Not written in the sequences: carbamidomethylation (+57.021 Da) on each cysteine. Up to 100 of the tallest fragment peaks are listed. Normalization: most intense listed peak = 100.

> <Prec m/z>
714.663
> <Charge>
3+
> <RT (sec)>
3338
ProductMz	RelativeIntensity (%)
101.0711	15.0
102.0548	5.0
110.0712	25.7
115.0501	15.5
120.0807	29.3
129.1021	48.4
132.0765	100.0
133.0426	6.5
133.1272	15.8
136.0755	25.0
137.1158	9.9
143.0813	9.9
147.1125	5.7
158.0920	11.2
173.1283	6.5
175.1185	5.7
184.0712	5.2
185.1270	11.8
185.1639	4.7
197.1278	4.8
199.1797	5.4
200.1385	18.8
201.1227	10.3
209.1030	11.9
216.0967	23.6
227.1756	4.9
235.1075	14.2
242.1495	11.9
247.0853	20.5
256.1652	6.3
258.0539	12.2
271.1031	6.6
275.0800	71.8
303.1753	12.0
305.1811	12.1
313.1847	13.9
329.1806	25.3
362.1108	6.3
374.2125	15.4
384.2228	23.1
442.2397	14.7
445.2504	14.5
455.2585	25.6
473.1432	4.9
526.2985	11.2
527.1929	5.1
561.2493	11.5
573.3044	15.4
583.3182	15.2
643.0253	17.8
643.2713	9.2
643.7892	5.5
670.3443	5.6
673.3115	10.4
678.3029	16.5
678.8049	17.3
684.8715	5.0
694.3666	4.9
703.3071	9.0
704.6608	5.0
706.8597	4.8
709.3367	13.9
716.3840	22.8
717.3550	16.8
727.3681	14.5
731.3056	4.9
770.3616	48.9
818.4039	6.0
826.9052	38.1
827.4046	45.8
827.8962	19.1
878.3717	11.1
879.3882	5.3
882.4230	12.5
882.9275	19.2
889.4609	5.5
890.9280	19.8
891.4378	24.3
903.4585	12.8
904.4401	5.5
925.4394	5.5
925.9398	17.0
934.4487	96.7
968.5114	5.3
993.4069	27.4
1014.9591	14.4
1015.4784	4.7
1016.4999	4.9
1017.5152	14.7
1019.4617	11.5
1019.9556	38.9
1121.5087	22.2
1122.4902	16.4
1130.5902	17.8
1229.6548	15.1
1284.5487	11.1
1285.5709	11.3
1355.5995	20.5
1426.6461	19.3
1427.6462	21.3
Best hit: NCSQLIAAYKDFCEHGTK [0.99]
Modifications: only the fixed ones | Elemental formula: C91H140N26O30S2 | Explained intensity: 49% | Backbone bonds with an ion: 14 of 17 | Precursor neutral mass: 2140.967 Da | Stretches of unproven order: N1-C2, C13-E14, G16-T17
Interpreted peaks: y16++ 934.4487; b2 275.0800; y13++ 770.3616; y1-H2O 129.1021; y14++ 13C 827.4046; y14++ 826.9052; imm. F 120.0807; y8 993.4069; imm. H 110.0712; SQL internal 329.1806; imm. Y 136.0755; y9 1121.5087; y12 13C 1427.6462; y11 1355.5995; a2 247.0853; y15++ 890.9280; y12 1426.6461; y15-NH3++ 13C 882.9275; y11++ 13C 678.8049; y16-NH3++ 925.9398; y11++ 678.3029; imm. Q 101.0711; y4 442.2397; y15-NH3++ 882.4230; b2-NH3 258.0539; y3 305.1811; y9++ 561.2493; y7 878.3717; y10 1284.5487; imm. C(cam) 133.0426; b3 362.1108; IAA internal 256.1652; y1 147.1125; y16-H2O++ 925.4394; imm. E 102.0548; y6 731.3056; b4-NH3 473.1432

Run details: The sample originates from Homo sapiens. Recorded for this sample: extract: whole proteome; method: triplex SILAC (light/medium/heavy), basic reversed-phase fractionation, Q Exactive; silac mix: light lenalidomide 1 uM, medium lenalidomide 10 uM, heavy DMSO; fraction: 09. The proteins had been digested by trypsin. The fragmentation method was HCD.